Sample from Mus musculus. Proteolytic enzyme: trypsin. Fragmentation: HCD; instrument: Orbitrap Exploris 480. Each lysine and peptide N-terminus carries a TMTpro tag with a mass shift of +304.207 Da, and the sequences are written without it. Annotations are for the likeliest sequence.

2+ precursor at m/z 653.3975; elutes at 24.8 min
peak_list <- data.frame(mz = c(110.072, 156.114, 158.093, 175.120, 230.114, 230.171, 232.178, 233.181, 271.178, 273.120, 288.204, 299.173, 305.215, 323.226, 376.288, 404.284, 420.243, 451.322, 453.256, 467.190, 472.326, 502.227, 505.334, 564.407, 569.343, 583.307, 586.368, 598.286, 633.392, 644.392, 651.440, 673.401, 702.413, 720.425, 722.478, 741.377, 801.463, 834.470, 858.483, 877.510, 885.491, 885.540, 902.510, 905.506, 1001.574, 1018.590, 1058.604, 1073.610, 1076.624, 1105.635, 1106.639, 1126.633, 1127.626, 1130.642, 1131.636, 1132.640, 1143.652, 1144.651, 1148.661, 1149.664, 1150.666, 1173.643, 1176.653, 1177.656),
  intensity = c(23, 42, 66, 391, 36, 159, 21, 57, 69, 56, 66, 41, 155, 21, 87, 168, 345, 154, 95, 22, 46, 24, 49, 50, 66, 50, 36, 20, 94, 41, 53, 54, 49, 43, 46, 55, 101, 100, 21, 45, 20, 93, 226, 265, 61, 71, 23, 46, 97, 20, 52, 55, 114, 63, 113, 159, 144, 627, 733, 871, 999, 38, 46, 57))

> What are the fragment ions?
175.12 (y1 +R) | 288.20 (y2 +L) | 472.33 (y4 +AI) | 586.37 (y5 +N) | 673.40 (y6 +S) | 801.46 (y7 +Q) | 902.51 (y8 +T) | 404.28 (b1 +V) | 505.33 (b2 +T) | 633.39 (b3 +Q) | 720.43 (b4 +S) | 834.47 (b5 +N) | 905.51 (b6 +A) | 1018.59 (b7 +I) | 158.09 (y1-NH3) | 271.18 (y2-NH3) | 569.34 (y5-NH3) | 885.49 (y8-NH3) | 702.41 (b4-H2O) | 376.29 (a1) | 877.51 (a6) | 644.39 (precursor-H2O++) | 273.12 (internal SNA) | 299.17 (internal NAI) | 305.22 (tag ion)

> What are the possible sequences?
VTQSNAILR, confident

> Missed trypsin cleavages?
None were missed.

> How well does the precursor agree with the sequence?
With a calculated m/z of 653.3941, the error comes to +5.2 ppm.